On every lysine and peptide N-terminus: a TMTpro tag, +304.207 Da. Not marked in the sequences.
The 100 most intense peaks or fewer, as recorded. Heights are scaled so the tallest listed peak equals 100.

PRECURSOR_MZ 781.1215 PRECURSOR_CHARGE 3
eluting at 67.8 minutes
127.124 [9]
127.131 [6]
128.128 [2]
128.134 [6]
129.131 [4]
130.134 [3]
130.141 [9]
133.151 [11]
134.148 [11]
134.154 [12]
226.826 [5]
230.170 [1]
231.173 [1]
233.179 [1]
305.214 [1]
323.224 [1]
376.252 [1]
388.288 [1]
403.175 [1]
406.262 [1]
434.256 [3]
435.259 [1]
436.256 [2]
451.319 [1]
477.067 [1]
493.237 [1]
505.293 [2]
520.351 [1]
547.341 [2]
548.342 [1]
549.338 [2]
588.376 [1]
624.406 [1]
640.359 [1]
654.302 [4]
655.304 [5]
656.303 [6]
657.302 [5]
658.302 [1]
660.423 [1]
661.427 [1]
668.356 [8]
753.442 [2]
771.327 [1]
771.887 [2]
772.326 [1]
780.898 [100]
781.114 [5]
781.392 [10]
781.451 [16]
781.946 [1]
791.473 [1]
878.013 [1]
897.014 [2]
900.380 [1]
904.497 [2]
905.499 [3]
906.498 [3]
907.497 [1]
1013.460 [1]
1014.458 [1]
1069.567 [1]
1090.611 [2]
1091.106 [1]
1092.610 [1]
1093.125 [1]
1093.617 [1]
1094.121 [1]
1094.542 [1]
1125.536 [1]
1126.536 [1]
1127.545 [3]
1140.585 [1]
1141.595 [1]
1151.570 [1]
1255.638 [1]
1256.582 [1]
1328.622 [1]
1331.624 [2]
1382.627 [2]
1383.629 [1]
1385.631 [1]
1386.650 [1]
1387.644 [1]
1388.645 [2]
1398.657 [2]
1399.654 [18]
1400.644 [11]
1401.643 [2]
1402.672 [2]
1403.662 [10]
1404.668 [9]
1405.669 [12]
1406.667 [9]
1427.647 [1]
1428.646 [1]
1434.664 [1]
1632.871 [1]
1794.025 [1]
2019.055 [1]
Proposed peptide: MIPGFEDGIKGHK
Reliability: highly likely, 90%
Chemical formula: C88[13C]21H176N20[15N]6O27S
Theoretical neutral mass: 2340.3446 Da
Precursor error: -0.8 ppm
Share of listed intensity explained: 21%
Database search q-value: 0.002
Precursor neutral mass: 2340.343 Da
Matched peaks:
y(1): 451.32
y(2): 588.38
y(6)²⁺: 624.41
y(11)²⁺: 897.01
b(1): 436.26
b(2): 549.34
b(7): 1094.54
b(8): 1151.57
tag ion: 305.21
reporter ion: 127.12
reporter ion: 127.13
reporter ion: 128.13
reporter ion: 128.13
reporter ion: 129.13
reporter ion: 130.13
reporter ion: 130.14
reporter ion: 133.15
reporter ion: 134.15
reporter ion: 134.15

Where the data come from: Peptides were generated by digestion with trypsin. The instrument in this experiment was Orbitrap Fusion Lumos.